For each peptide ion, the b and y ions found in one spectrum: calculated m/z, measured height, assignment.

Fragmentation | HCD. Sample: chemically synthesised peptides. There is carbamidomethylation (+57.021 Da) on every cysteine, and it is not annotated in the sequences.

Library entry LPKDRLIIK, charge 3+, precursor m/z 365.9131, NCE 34
147.113;100 (y1)
211.144;4 (b2)
260.197;24 (y2)
305.687;6 (b5 2+)
362.229;21 (b6 2+)
379.250;7 (y6 2+)
418.771;12 (b7 2+)
443.298;16 (y7 2+)
491.824;16 (y8 2+)
610.367;11 (b5)
642.466;7 (y5)
723.451;31 (b6)
757.493;27 (y6)
885.588;16 (y7)

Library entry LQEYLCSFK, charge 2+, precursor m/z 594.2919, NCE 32
147.113;6 (y1)
242.150;44 (b2)
294.181;8 (y2)
327.668;1 (y5 2+)
371.193;9 (b3)
381.213;18 (y3)
409.199;3 (y6 2+)
534.256;2 (b4)
541.244;34 (y4)
654.328;25 (y5)
817.391;36 (y6)
946.434;100 (y7)
1074.492;9 (y8)

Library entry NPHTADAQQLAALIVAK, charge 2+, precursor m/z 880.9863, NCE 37
147.113;99 (y1)
212.103;22 (b2)
218.150;100 (y2)
317.218;62 (y3)
418.188;22 (b8 2+)
430.302;24 (y4)
482.218;82 (b9 2+)
538.760;56 (b10 2+)
543.386;18 (y5)
574.278;22 (b11 2+)
636.274;14 (b6)
963.428;45 (b9)
1218.586;18 (b12)

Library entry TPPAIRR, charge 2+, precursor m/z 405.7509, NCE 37
175.119;100 (y1)
306.701;99 (y5 2+)
355.227;71 (y6 2+)
515.341;19 (y4)
612.394;66 (y5)

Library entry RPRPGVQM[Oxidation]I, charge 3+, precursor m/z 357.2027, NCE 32
132.102;5 (y1)
205.635;3 (b3 2+)
254.161;3 (b2)
282.672;10 (b5 2+)
332.206;47 (b6 2+)
396.235;100 (b7 2+)
469.753;2 (b8 2+)
663.405;3 (b6)
791.464;2 (b7)

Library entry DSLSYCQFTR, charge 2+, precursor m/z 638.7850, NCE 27
175.119;16 (y1)
203.066;18 (b2)
276.167;11 (y2)
316.150;10 (b3)
356.166;3 (y5 2+)
403.182;14 (b4)
423.235;10 (y3)
437.697;9 (y6 2+)
481.213;5 (y7 2+)
537.755;12 (y8 2+)
551.294;17 (y4)
581.271;24 (y9 2+)
711.324;54 (y5)
874.388;54 (y6)
961.420;100 (y7)
1074.504;9 (y8)

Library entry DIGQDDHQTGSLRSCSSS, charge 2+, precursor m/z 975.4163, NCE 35
229.118;30 (b2)
286.140;8 (b3)
414.198;9 (b4)
527.177;6 (y5)
529.225;7 (b5)
653.794;26 (y12 2+)
683.278;23 (y6)
711.307;12 (y13 2+)
712.332;11 (b13 2+)
768.821;14 (y14 2+)
781.311;29 (b7)
796.362;15 (y7)
832.850;8 (y15 2+)
835.863;6 (b15 2+)
861.361;59 (y16 2+)
879.379;6 (b16 2+)
883.394;19 (y8)
909.370;33 (b8)
917.903;28 (y17 2+)
922.895;18 (b17 2+)
940.415;60 (y9)
1041.463;100 (y10)
1154.471;6 (b11)
1169.521;61 (y11)
1267.555;5 (b12)
1306.580;24 (y12)
1421.607;9 (y13)
1536.634;9 (y14)

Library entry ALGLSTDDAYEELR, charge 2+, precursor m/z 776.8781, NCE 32
175.119;11 (y1)
185.128;41 (b2)
242.150;100 (b3)
288.203;18 (y2)
355.234;6 (b4)
417.246;11 (y3)
442.266;3 (b5)
543.314;1 (b6)
546.288;14 (y4)
556.249;1 (y9 2+)
599.765;1 (y10 2+)
656.307;1 (y11 2+)
684.818;1 (y12 2+)
709.352;21 (y5)
741.360;1 (y13 2+)
773.368;1 (b8)
780.389;33 (y6)
844.405;1 (b9)
895.416;28 (y7)
1010.443;31 (y8)
1111.490;41 (y9)
1198.522;100 (y10)
1311.606;6 (y11)
1368.628;34 (y12)
1378.637;1 (b13)

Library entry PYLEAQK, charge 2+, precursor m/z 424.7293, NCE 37
147.113;100 (y1)
261.123;98 (b2)
275.171;34 (y2)
346.208;99 (y3)
374.207;28 (b3)
475.251;64 (y4)
503.250;25 (b4)
588.335;66 (y5)
751.398;63 (y6)

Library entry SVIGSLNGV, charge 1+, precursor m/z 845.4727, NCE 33
118.086;2 (y1)
175.108;12 (y2)
187.108;100 (b2)
289.151;53 (y3)
300.192;38 (b3)
357.213;36 (b4)
402.235;8 (y4)
444.245;32 (b5)
489.267;2 (y5)
546.288;10 (y6)
557.329;6 (b6)
659.372;16 (y7)
671.372;3 (b7)
728.394;9 (b8)